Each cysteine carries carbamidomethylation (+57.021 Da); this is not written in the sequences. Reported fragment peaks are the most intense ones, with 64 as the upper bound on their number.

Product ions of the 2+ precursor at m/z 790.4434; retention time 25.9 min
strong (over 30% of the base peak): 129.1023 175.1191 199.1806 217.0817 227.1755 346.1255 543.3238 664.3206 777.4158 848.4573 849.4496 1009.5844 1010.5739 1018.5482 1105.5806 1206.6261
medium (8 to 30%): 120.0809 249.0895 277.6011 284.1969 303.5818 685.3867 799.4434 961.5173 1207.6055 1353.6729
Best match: IIGATDPINAAPGTIR
Confidence in the match: 0.90
Elemental formula: C69H118N20O22 | Calculated monoisotopic mass: 1578.8730 Da | Mass error: -0.4 ppm | Cleavages seen: 6 of 15 | Protein match: Nucleoside diphosphate kinase (H312_03331, A0A059EW63) | Neutral mass: 1578.872 Da
Explained peaks: 175.1191 -> y_1, 199.1806 -> a_2, 227.1755 -> b_2, 284.1969 -> b_3, 543.3238 -> y_5, 799.4434 -> y_8, 1009.5844 -> y_10
Probably mixed in: LLM[Oxidation]TSGIALTTSAER (2+), giving 777.4158 -> y_7, 1018.5482 -> y_10, 1105.5806 -> y_11, 1206.6261 -> y_12, 1353.6729 -> y_13

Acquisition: Source organism: Anncaliia algerae. Experimental condition: material: purified polar tubes from germinated spores; extract: total extract: 2.5% SDS with 100 mM DTT. Proteolysis: trypsin. Instrument: Q Exactive HF (fragmentation by HCD).